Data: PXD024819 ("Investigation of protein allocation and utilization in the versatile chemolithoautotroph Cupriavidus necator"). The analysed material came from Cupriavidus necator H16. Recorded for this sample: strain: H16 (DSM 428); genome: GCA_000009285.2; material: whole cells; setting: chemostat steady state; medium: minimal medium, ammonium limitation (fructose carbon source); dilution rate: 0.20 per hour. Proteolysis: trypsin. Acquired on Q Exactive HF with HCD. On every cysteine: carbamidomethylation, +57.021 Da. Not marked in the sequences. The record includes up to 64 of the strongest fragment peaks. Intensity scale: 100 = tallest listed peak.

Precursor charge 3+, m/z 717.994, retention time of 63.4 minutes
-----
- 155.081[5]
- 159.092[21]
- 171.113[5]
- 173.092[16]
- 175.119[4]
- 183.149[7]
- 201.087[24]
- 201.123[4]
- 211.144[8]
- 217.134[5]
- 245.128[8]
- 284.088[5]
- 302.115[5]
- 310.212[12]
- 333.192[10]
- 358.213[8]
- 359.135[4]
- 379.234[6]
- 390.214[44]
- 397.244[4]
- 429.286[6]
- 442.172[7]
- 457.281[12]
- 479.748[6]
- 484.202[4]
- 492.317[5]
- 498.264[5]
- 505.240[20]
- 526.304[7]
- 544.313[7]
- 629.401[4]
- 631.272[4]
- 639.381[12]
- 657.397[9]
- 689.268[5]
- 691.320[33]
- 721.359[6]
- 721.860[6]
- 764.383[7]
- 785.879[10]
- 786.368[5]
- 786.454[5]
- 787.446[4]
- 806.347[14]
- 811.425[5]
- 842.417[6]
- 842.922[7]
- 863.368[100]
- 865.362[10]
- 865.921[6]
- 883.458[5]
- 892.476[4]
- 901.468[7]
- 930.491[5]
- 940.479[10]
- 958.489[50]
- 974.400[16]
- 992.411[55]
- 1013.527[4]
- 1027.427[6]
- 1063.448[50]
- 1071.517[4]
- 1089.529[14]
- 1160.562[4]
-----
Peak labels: y(2)+ = 333.192, y(3)+ = 390.214, y(4)+ = 505.240, y(5)+ = 691.320, y(6)+ = 806.347, y(7)+ = 863.368, y(8)+ = 992.411, y(9)+ = 1063.448, b(2)+ = 245.128, b(3)+ = 358.213, b(4)+ = 457.281, b(5)+ = 544.313, b(6)+ = 657.397, b(8)+ = 901.468, b(9)+ = 958.489, b(10)+ = 1089.529, b(11)+ = 1160.562, y(8)-H2O+ = 974.400, b(5)-H2O+ = 526.304, b(6)-H2O+ = 639.381, b(8)-H2O+ = 883.458, b(9)-H2O+ = 940.479, b(10)-H2O+ = 1071.517, a(2)+ = 217.134, a(4)+ = 429.286, a(6)+ = 629.401, a(9)+ = 930.491, int. AE-CO = 173.092, int. PI-CO = 183.149, int. AE = 201.087, int. SI = 201.123, int. PI = 211.144, int. DW = 302.115, int. PIV = 310.212, int. GDW = 359.135, int. PIVS = 397.244, immonium W = 159.092
First choice: FPIVSIEDGMAEGDWDGWK (0.98)
Modified residues: none; Molecular formula: C98H138N22O31S; Monoisotopic mass: 2150.9619 Da; Intensity explained: 81%; Bond coverage: 15 of 18; Species: Cupriavidus necator; Order taken from the database: F1-P2, E7-D8, W18-K19